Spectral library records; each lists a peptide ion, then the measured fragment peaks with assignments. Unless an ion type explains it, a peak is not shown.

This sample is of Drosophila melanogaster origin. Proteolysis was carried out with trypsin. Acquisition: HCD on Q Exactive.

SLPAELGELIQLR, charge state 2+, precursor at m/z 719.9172
101.071 5 Imm-Q
102.055 4 Imm-E
141.102 37 internal-PA-28
158.093 3 y1-17
169.097 64 internal-PA
171.113 3 internal-LG
173.092 3 internal-AE-28
173.129 43 a2
175.119 17 y1
183.150 4 internal-LP-28
187.072 3 internal-GE
201.087 4 internal-AE
201.123 19 b2
211.144 5 internal-LP
215.139 7 internal-EL-28
227.176 3 internal-LI
242.149 4 internal-IQ
243.133 5 internal-EL
288.203 9 y2
298.140 78 internal-PAE
298.176 6 b3
300.156 4 internal-ELG
314.171 3 internal-AEL
351.203 3 b4-18
399.234 3 y3-17
411.224 20 internal-LPAE
416.261 17 y3
468.244 3 internal-PAELG
498.255 3 b5
529.346 18 y4
610.852 3 y11-18^2+
619.859 20 y11^2+
642.429 22 y5
771.472 17 y6
828.494 100 y7
941.578 50 y8
1070.621 41 y9
1141.659 29 y10
1238.709 27 y11
Estimated confidence: 99%